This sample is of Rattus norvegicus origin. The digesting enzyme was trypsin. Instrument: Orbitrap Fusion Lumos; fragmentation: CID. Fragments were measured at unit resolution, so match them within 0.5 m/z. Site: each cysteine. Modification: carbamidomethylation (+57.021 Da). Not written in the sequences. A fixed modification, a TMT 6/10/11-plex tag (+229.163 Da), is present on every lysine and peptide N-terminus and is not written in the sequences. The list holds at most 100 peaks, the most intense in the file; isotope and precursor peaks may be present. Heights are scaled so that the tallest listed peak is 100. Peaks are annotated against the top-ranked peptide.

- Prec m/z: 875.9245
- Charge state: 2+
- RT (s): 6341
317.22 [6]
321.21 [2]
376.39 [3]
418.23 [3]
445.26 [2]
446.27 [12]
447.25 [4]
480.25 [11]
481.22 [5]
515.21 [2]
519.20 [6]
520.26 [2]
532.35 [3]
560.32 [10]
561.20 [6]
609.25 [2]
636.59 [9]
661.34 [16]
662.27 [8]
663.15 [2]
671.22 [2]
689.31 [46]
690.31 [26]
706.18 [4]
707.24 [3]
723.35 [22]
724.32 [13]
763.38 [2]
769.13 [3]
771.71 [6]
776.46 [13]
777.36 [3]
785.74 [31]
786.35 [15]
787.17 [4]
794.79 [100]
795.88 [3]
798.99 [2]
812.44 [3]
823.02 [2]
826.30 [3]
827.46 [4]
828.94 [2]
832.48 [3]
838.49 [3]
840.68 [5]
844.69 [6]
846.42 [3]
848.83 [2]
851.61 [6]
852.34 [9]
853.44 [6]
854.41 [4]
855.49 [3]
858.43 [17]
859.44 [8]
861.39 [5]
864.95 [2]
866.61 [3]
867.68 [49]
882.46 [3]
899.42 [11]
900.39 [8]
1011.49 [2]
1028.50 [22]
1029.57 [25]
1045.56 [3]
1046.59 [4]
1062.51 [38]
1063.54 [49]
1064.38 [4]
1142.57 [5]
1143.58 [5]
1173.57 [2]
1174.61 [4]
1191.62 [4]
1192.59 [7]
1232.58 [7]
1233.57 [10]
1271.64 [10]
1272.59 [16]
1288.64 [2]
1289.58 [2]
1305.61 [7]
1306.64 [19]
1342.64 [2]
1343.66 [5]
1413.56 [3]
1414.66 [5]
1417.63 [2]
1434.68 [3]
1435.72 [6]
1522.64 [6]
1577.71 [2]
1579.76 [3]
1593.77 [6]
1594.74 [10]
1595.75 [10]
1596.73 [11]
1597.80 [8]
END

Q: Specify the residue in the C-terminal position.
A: Y, that is, tyrosine.

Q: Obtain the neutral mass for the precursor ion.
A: M = (m/z − 1.00728) × 2 = 1749.834 Da.

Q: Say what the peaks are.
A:
480.25,y(4)
609.25,y(5)
723.35,y(6)
852.34,y(7)
1062.51,y(9)
1191.62,y(10)
1305.61,y(11)
1434.68,y(12)
317.22,b(1)
446.27,b(2)
560.32,b(3)
689.31,b(4)
786.35,b(5)
899.42,b(6)
1028.50,b(7)
1142.57,b(8)
1271.64,b(9)
1342.64,b(10)
1413.56,b(11)
785.74,b(12)(2+)
321.21,y(2)-NH3
1045.56,y(9)-NH3
1173.57,y(10)-H2O
1174.61,y(10)-NH3
1288.64,y(11)-NH3
1417.63,y(12)-NH3
671.22,b(4)-H2O
882.46,b(6)-NH3
1011.49,b(7)-NH3
418.23,a(2)
532.35,a(3)
661.34,a(4)
447.25,b(2) M+1
690.31,b(4) M+1
724.32,y(6) M+1
787.17,b(5) M+1
853.44,y(7) M+1
900.39,b(6) M+1
1143.58,b(8) M+1

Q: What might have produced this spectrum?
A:
- SENEPIENEAARY, probability 99%

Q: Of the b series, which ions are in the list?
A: b1, b2, b3, b4, b5, b6, b7, b8, b9, b10, b11 and b12.